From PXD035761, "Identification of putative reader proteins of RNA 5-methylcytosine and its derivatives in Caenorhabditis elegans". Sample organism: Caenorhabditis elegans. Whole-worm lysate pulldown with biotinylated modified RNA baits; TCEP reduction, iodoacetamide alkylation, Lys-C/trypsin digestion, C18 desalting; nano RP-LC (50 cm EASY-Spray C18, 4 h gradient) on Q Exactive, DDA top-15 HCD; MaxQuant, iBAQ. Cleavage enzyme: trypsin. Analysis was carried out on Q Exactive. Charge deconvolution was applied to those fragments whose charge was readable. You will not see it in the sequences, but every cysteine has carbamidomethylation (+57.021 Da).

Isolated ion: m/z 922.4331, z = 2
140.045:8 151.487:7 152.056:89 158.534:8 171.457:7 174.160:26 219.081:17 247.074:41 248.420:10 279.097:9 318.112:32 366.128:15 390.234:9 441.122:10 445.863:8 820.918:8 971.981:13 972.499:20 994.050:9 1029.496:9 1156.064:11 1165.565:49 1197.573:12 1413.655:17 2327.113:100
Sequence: DMALSEESSDLYLVGSK
Probability: 0.90
Modifications: none; Calculated mass: 1842.8557 Da; Intensity explained: 21%; Backbone bonds with an ion: 4 of 16; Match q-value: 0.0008; Source protein: NUC153 domain-containing protein (nol-10, Q19974); Observed mass: 1842.852 Da; Order not fixed by the main ion series: D1-M2, S5-L13, V14-K17
Interpreted peaks: 219.081 a(2), 247.074 b(2), 318.112 b(3), 390.234 y(4), 1413.655 y(13)